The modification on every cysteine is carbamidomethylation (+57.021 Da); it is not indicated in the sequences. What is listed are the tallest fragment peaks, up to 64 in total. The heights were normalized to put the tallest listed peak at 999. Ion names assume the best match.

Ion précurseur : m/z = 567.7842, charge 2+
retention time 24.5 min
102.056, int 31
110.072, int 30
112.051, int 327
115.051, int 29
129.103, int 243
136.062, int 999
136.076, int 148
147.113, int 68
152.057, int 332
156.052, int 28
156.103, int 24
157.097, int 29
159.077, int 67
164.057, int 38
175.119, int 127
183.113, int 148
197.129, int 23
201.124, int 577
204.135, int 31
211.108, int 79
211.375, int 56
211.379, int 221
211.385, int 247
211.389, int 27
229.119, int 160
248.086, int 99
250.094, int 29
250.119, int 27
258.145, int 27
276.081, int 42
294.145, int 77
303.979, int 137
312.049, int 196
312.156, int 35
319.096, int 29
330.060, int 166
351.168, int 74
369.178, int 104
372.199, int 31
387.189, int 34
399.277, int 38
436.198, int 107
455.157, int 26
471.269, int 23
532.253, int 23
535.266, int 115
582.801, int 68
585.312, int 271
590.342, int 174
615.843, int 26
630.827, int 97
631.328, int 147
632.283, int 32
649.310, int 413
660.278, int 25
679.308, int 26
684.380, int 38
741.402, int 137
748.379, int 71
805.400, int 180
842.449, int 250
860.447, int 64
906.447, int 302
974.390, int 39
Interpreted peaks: {"175.119": "y1", "436.198": "y3", "535.266": "y4", "649.310": "y5", "748.379": "y6", "805.400": "y7", "906.447": "y8", "229.119": "b2", "387.189": "b4", "372.199": "y3-64", "471.269": "y4-64", "585.312": "y5-64", "632.283": "y5-17", "684.380": "y6-64", "741.402": "y7-64", "842.449": "y8-64", "211.108": "b2-18", "312.156": "b3-18", "369.178": "b4-18", "102.056": "a1", "201.124": "a2", "258.145": "VTG internal"}
Candidate sequences:
1) EVTGVNVNM[Oxidation]R | confident
Explained intensity: 40%
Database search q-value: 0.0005
Residues whose order the peaks leave open: E1-V2, N8-M9

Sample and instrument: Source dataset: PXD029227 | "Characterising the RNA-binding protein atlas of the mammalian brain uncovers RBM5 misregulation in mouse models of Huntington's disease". The sample was obtained from Mus musculus. Sample conditions: material: brain hemisphere dissociated cells; genotype: wild type (R6/2 littermate); treatment: UV cross-linked (254 nm); extract: oligo(dT) pull-down of RNA-bound peptides; method: Q Exactive HF, C18 nanoLC, DDA. Digestion was done with trypsin. Fragmented by HCD.